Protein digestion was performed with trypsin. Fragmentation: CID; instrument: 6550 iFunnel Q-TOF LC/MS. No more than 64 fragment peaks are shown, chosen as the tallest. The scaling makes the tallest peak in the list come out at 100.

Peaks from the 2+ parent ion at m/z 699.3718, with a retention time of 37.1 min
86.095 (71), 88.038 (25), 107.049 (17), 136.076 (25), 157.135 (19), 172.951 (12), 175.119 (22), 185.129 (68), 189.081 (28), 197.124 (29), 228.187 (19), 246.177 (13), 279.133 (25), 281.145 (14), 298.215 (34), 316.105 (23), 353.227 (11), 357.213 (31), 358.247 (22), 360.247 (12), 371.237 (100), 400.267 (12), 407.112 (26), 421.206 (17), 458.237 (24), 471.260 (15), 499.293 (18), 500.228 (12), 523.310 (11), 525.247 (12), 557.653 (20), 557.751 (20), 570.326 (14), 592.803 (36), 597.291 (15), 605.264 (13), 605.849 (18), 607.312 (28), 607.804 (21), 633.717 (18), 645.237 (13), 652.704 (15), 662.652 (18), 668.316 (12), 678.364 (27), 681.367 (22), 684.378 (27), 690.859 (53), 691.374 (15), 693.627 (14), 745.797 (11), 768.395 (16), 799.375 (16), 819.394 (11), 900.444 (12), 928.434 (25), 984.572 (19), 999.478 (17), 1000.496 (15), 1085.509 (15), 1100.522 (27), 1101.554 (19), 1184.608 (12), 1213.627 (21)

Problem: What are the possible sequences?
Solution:
1. IALTADENAQPVR (almost certain)

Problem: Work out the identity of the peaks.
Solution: {"imm. L/I": 86.095, "imm. D": 88.038, "a2": 157.135, "y1": 175.119, "b2": 185.129, "b3": 298.215, "y3-H2O": 353.227, "int(ALTA)": 357.213, "y3": 371.237, "y4": 499.293, "y5": 570.326, "y11 2+": 607.312, "y6": 684.378, "p-NH3 2+": 690.859, "y8": 928.434, "y9": 999.478, "y10": 1100.522, "y11": 1213.627}

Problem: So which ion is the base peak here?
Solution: The peak at m/z 371.237 belongs to y3, i.e. the last 3 residues (PVR), charge 1+.

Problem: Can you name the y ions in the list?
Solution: y1, y3, y4, y5, y6, y8, y9, y10 and y11.